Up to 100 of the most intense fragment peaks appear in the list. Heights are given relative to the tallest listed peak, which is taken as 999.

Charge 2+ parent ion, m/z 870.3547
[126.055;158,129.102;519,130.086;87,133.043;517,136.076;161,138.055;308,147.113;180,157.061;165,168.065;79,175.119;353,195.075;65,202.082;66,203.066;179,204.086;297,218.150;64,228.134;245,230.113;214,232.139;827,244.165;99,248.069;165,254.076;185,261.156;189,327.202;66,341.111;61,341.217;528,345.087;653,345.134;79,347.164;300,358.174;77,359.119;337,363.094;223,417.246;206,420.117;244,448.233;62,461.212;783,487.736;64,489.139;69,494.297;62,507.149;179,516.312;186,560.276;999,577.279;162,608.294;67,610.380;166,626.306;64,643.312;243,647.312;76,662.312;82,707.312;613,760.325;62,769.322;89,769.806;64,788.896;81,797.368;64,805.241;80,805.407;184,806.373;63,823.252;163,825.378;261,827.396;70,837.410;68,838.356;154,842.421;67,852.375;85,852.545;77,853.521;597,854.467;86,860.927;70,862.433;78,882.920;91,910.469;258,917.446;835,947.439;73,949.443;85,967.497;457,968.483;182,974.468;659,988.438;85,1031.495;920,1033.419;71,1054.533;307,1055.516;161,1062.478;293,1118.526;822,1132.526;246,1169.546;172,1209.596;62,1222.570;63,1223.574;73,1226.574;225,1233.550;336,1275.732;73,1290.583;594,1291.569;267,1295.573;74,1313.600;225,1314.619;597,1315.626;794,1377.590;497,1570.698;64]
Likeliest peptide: DSC[+57.0215]SGDSGGPLM[+15.9949]VNDGR
Confidence: confident, 99%
Lower-ranked matches: n/a
Mods: carbamidomethylation on C3 and oxidation on M12
Calculated mass: 1738.6887 Da
Precursor mass error: +3.6 ppm
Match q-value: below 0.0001
From protein: Phenoloxidase-activating factor 2 (100117080, A0A7M6UVZ4)
Protein positions: 435-451
Neutral mass: 1738.695 Da
Explained peaks: 133.043 is imm(C(cam)) | 175.119 is y1 | 202.082 is SGG internal | 203.066 is b2 | 232.139 is y2 | 248.069 is SC[+57.0215] internal | 345.087 is b3-H2O | 347.164 is y3 | 363.094 is b3 | 420.117 is C[+57.0215]SGD internal | 461.212 is y4 | 487.736 is y9²⁺ | 489.139 is b5-H2O | 507.149 is b5 | 560.276 is y5 | 643.312 is y6-CH4SO | 707.312 is y6 | 760.325 is y15-H2O²⁺ | 769.322 is y15²⁺ | 805.241 is b9-H2O | 823.252 is b9 | 838.356 is prec-CH4SO²⁺ | 910.469 is y9-CH4SO | 917.446 is y8 | 967.497 is y10-CH4SO | 974.468 is y9 | 1031.495 is y10 | 1118.526 is y11 | 1169.546 is y12-CH4SO | 1226.574 is y13-CH4SO | 1233.550 is y12 | 1290.583 is y13 | 1313.600 is y14-CH4SO | 1377.590 is y14

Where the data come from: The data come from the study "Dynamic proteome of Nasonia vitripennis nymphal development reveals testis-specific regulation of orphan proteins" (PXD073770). Source species: Nasonia vitripennis. For digestion, trypsin was used. Spectra from Q Exactive HF.